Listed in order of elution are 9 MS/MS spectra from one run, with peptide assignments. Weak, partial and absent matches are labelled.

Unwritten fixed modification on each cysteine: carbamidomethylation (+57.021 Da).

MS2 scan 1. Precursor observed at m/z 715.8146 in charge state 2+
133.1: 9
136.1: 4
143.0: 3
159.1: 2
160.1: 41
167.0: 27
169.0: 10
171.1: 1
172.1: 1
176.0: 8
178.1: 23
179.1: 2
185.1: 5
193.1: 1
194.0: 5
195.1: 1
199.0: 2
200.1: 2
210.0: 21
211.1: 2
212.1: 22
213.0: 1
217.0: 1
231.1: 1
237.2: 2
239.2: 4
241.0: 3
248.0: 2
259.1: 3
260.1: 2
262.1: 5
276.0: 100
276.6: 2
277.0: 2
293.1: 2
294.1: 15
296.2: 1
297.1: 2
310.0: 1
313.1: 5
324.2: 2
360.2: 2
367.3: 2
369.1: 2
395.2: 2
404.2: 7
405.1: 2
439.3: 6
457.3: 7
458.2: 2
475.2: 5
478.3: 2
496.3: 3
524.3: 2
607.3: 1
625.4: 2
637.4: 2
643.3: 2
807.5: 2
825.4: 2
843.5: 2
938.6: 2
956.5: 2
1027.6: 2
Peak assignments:
843.5,y8
276.0,b2 +DC
404.2,b3 +Q
475.2,b4 +A
439.3,y4-18
625.4,y6-18
825.4,y8-18
248.0,a2
405.1,b3 13C
Putative peptide: DCQALEASVHTEA (prob. 0.99)
Precursor error: +0.2 ppm
Observed mass: 1429.615 Da
Termini: one end was not made by the enzyme

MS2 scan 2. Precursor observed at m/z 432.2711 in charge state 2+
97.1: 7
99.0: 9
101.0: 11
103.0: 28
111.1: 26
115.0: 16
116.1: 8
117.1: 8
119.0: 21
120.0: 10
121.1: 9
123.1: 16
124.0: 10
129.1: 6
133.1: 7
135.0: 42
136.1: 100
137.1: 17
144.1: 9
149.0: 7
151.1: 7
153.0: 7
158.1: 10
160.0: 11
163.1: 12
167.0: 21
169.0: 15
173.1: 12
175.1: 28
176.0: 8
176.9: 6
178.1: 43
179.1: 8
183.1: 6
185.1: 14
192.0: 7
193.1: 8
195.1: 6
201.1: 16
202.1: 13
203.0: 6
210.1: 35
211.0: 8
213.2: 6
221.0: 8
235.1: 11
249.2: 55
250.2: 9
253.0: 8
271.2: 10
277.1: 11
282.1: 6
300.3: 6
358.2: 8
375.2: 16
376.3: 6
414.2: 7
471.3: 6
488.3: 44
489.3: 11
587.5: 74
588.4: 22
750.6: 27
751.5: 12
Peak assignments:
175.1,y1 +R
488.3,y4 +VLT
587.5,y5 +V
277.1,b2 +YL
158.1,y1-17
471.3,y4-17
358.2,b3-18
249.2,a2
489.3,y4 13C
Putative peptide: YLVVLTR (prob. 0.35)
Observed mass: 862.528 Da

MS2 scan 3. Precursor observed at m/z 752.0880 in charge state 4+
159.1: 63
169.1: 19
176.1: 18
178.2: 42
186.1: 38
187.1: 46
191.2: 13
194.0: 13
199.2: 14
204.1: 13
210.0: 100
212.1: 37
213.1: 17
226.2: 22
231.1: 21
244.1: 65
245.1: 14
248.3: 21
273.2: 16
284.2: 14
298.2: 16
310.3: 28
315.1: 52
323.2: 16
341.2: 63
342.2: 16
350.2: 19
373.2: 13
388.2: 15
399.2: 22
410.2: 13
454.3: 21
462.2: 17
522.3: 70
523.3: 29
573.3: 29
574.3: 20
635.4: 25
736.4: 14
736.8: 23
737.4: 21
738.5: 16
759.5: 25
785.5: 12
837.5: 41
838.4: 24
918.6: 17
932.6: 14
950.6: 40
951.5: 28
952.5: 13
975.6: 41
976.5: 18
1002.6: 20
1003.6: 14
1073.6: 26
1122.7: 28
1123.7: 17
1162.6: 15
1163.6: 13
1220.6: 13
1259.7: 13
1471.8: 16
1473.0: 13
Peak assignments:
310.3,y2 +KY
522.3,y4 +PD
635.4,y5 +L
918.6,y8 +PAD
975.6,y9 +G
1122.7,y10 +F
1259.7,y11 +H
1471.8,y13 +PN(+0.98)
736.4,y13^2
187.1,b2 +AD
315.1,b3 +Q
462.2,b4 +F
169.1,b2-18
298.2,b3-17
159.1,immonium W
523.3,y4 13C
976.5,y9 13C
1123.7,y10 13C
1473.0,y13 13C
Putative peptide: ADQFANEWGQSGKDPN(+0.98)HFGPADLPDKY (prob. 0.85)
Precursor error: -1.2 ppm
Observed mass: 3004.323 Da

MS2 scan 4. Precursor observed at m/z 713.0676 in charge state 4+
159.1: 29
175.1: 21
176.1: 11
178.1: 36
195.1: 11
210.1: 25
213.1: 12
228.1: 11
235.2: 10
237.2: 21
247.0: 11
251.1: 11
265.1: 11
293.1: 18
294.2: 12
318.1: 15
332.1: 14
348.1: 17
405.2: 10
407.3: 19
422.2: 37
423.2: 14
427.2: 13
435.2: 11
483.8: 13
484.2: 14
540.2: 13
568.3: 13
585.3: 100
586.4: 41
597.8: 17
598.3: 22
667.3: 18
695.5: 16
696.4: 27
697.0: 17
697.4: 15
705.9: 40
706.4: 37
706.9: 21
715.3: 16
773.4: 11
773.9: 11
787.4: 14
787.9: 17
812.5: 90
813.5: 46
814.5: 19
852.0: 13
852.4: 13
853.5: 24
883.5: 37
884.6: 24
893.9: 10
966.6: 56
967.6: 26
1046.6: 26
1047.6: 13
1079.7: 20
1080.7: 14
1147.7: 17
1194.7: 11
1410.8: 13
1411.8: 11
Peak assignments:
175.1,y1 +R
422.2,y3 +SC
585.3,y4 +Y
812.5,y6 +VQ
883.5,y7 +A
1046.6,y8 +Y
1147.7,y9 +T
667.3,b6
853.5,b7 +W
966.6,b8 +I
483.8,b8^2
1079.7,b9 +I
1194.7,b10 +D
597.8,b10^2
1410.8,b12 +TD
705.9,b12^2
787.4,b13^2 +Y
852.0,b14^2 +E
405.2,y3-17
696.4,y5-17
697.0,b12-18^2
568.3,y4-17 or b14^3
159.1,immonium W
423.2,y3 13C
586.4,y4 13C
813.5,y6 13C
884.6,y7 13C
967.6,b8 13C
1047.6,y8 13C
1080.7,b9 13C
1411.8,b12 13C
Putative peptide: KGNDDHWIIDTDYETYAVQYSCR (prob. 0.99)
Precursor error: +0.5 ppm
Observed mass: 2848.241 Da
Termini: one end was not made by the enzyme

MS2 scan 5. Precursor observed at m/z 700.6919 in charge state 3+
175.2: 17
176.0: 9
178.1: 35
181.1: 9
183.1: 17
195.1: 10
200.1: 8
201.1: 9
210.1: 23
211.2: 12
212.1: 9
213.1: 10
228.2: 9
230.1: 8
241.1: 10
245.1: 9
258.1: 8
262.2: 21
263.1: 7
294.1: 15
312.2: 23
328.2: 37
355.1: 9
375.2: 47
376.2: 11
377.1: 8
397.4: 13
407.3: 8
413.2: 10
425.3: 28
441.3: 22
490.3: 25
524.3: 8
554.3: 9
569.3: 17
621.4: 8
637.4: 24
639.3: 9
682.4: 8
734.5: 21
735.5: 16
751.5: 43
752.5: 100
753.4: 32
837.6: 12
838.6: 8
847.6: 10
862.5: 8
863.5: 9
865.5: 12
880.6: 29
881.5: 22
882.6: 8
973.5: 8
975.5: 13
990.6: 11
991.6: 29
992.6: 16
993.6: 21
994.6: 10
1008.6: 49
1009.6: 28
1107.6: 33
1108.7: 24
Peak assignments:
175.2,y1 +R
262.2,y2 +S
375.2,y3 +L
490.3,y4 +D
751.5,y6 +NF
880.6,y7 +E
1008.6,y8 +Q
1107.6,y9 +V
554.3,y9^2
312.2,b3 +LPT
425.3,b4 +L
752.5,b7 +PDD
865.5,b8 +I
993.6,b9 +Q
245.1,y2-17
862.5,y7-18
990.6,y8-18
975.5,b9-18
397.4,a4
637.4,y5 or b6
734.5,b7-18 or y6-17
863.5,b15^2 or y7-17
376.2,y3 13C
753.4,b7 13C
994.6,b9 13C
1009.6,y8 13C
1108.7,y9 13C
Putative peptide: LPTLPDDIQVQENFDLSR (prob. 0.99)
Precursor error: +0.2 ppm
Observed mass: 2099.054 Da
Termini: one end was not made by the enzyme

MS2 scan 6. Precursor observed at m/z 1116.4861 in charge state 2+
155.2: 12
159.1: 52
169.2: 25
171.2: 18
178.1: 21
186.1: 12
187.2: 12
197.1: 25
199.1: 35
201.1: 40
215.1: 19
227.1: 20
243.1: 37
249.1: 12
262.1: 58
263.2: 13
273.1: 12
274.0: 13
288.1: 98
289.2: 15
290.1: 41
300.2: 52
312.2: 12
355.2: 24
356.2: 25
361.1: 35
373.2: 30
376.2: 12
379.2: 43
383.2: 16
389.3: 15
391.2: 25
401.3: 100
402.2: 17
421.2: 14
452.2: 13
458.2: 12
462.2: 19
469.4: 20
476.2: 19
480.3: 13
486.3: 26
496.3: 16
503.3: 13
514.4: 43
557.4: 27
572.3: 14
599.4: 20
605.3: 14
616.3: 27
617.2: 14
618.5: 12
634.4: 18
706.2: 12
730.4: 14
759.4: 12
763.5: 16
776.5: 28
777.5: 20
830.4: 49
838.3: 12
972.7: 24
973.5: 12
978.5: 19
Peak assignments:
379.2,y3 +CEA
480.3,y4 +T
159.1,b2 +TG
288.1,b3 +E
401.3,b4 +L
514.4,b5 +I
776.5,b7 +FD
201.1,y2-18
462.2,y4-18
383.2,b4-18
496.3,b5-18
373.2,a4
486.3,a5
402.2,b4 13C
Putative peptide: TGELIFDPVSASDTGDFTCEA (prob. 0.90)
Precursor error: +0.0 ppm
Observed mass: 2230.958 Da
Termini: one end was not made by the enzyme

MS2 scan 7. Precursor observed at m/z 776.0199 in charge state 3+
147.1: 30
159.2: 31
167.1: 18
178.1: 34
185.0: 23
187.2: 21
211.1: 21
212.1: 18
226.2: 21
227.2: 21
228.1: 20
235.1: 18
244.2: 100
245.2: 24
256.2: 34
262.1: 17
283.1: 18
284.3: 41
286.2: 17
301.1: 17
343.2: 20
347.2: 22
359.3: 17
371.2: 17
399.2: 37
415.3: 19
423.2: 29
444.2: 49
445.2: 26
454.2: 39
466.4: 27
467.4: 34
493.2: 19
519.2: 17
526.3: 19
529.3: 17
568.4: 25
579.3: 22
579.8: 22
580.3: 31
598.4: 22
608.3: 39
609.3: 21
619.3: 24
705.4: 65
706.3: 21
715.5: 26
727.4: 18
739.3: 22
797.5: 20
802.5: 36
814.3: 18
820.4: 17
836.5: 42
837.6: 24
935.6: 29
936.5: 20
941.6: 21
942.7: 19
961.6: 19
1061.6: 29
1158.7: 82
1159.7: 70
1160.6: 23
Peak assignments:
147.1,y1 +K
244.2,y2 +P
454.2,y4 +PL
568.4,y5 +N
715.5,y6 +F
1061.6,y8 +WC
1158.7,y9 +P
579.8,y9^2
727.4,b6
814.3,b7 +S
227.2,y2-17
526.3,b10-18^2
797.5,b14-18^2
159.2,immonium W
1159.7,y9 13C
Putative peptide: GCCFDSSVVGVPWCFNPLPK (prob. 0.90)
Precursor error: -0.1 ppm
Observed mass: 2325.038 Da

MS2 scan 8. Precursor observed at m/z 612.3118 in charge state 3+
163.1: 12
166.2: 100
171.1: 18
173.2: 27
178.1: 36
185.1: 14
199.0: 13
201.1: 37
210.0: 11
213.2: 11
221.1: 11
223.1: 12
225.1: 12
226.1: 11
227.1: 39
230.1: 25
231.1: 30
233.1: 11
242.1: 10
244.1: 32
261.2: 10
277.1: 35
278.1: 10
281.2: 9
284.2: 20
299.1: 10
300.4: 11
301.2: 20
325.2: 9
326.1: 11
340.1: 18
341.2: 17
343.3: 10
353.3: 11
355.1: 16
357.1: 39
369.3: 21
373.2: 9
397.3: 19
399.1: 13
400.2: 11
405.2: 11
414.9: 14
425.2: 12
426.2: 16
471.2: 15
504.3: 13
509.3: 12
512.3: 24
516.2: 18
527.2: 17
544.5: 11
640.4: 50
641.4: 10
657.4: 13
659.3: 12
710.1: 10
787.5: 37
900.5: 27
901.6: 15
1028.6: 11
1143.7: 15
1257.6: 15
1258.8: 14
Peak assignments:
166.2,y1 +F
244.1,b2 +KD
171.1,b3^2 +P
527.2,b5 +EG
640.4,b6 +L
787.5,b7 +F
900.5,b8 +L
1028.6,b9 +Q
1143.7,b10 +D
1257.6,b11 +N
277.1,y2-18
509.3,b5-18
641.4,b6 13C
901.6,b8 13C
1258.8,b11 13C
Putative peptide: KDPEGLFLQDNIVAEF (prob. 0.99)
Precursor error: -0.7 ppm
Observed mass: 1833.914 Da
Termini: one end was not made by the enzyme

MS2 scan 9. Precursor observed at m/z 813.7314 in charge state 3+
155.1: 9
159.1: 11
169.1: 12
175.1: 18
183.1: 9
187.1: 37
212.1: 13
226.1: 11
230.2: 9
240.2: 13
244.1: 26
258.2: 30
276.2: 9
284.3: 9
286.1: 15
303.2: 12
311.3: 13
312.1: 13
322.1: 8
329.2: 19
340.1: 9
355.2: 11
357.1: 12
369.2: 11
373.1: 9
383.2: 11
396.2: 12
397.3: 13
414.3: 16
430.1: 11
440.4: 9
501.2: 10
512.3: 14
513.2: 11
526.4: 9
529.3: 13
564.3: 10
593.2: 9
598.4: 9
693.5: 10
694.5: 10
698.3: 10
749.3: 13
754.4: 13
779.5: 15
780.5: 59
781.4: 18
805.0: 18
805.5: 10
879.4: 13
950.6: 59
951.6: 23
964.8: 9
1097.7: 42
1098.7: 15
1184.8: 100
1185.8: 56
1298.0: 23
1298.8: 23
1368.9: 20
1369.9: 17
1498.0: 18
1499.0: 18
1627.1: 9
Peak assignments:
175.1,y1 +R
303.2,y2 +K
564.3,y4 +FN
693.5,y5 +E
780.5,y6 +S
879.4,y7 +V
440.4,y7^2
950.6,y8 +A
1097.7,y9 +F
593.2,y10^2 +S
1298.0,y11 +L
1368.9,y12 +A
1498.0,y13 +E
749.3,y13^2
187.1,b2 +AD
286.1,b3 +V
529.3,b5 +NE
383.2,b4-17
512.3,b5-17
698.3,b7-17
159.1,a2
258.2,a3
1184.8,y10 or y21^2
781.4,y6 13C
951.6,y8 13C
1098.7,y9 13C
1298.8,y11 13C
1369.9,y12 13C
1499.0,y13 13C
Putative peptide: ADVNEEGVQEALSFAVSEFNKR (prob. 0.99)
Precursor error: +0.4 ppm
Observed mass: 2438.172 Da
Termini: one end was not made by the enzyme

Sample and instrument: Digested with trypsin. Frag. method: HCD. The fragment scans are low resolution (about ±0.5 m/z).